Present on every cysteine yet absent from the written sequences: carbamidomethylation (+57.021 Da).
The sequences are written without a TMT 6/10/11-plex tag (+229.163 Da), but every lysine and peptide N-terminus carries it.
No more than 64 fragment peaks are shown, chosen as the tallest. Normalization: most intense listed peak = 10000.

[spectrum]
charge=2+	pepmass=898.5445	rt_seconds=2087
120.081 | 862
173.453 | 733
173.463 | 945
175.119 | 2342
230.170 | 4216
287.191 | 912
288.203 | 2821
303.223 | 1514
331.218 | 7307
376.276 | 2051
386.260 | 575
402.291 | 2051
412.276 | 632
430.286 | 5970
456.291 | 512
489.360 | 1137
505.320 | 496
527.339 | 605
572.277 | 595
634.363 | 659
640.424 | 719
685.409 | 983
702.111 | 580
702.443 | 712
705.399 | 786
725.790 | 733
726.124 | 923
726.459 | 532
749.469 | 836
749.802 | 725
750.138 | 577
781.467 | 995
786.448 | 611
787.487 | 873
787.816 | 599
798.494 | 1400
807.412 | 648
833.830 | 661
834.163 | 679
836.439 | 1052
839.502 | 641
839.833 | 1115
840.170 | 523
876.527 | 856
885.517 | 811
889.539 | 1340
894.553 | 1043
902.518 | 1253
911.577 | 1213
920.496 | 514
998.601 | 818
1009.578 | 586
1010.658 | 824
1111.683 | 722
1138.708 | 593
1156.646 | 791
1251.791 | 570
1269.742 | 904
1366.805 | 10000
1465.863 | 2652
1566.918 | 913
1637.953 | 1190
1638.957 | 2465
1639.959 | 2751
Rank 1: TVPSALLVQLIQER
Reliability: almost certain, 99%
PTMs: only the fixed ones; Chemical formula: C78[13C]4H143N20[15N]O23; Precursor error: -1.4 ppm; Bonds covered: 10 of 13; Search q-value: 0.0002; Observed mass: 1795.074 Da; Stretches of unproven order: S4-A5, I11-E13
Ion assignments: 175.119: y1 | 230.170: intact tag | 303.223: a1 | 331.218: b1 | 402.291: a2 | 412.276: b2-H2O | 430.286: b2 | 527.339: b3 | 685.409: b5 | 786.448: y6 | 798.494: b6 | 885.517: y7 | 889.539: prec-H2O²⁺ | 911.577: b7 | 998.601: y8 | 1111.683: y9 | 1138.708: b9 | 1251.791: b10 | 1269.742: y11 | 1366.805: y12 | 1465.863: y13
Further peaks fit a co-eluting peptide: TPVLFDIYEIK [z=2] - 376.276: y1 | 489.360: y2 | 640.424: b4 | 781.467: y4 | 787.487: b5 | 894.553: y5 | 902.518: b6 | 1009.578: y6 | 1156.646: y7

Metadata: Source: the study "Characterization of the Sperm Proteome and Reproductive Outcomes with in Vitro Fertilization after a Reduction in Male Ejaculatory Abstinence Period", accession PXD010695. The biological source of the sample is Homo sapiens. The study asks why semen from a short ejaculatory abstinence gives better sperm quality and IVF outcomes. Normal men gave a semen sample after 3–7 days of abstinence and a second one after 1–3 hours, and sperm proteomes and protein lysine modifications were compared between the two abstinence periods. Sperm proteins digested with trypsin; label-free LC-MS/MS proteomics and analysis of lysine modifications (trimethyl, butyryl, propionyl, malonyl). Recorded for this sample: material: sperm from semen; clinical group: normal. Peptides were generated by digestion with trypsin. How were the spectra acquired? On Orbitrap Fusion, using HCD.